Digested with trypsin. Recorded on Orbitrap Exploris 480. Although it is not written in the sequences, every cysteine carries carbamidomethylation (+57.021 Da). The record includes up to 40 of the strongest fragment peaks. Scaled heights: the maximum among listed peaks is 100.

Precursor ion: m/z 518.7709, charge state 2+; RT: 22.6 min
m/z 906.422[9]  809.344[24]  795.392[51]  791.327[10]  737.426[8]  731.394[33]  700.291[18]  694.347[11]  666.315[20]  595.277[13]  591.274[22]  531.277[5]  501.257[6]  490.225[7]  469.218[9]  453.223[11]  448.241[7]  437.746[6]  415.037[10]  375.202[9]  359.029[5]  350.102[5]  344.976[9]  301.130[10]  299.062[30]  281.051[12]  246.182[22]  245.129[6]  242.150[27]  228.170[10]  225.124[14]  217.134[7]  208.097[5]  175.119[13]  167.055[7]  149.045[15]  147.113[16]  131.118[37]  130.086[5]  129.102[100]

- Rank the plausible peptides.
  LQTVM[Oxidation]SDVK
Reliability: 0.99

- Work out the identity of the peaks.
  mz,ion
129.102,y1-H2O
130.086,y1-NH3
147.113,y1
225.124,b2-NH3
228.170,y2-H2O
242.150,b2
246.182,y2
350.102,int M[Oxidation]SD
448.241,y4
453.223,y8-H2O^2
531.277,y5-CH4SO
595.277,y5
694.347,y6
731.394,y7-CH4SO
795.392,y7
906.422,y8-NH3

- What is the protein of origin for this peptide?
  Vitellogenin domain-containing protein (apobb.1, A0A8C4GX89), residues 2122 to 2130.

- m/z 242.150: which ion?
  m/z 242.150 is labelled b2, which refers to the first 2 residues (LQ), charge 1+.

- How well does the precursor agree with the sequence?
  The theoretical m/z is 518.7708, which gives an error of +0.2 ppm.

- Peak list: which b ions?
  b2.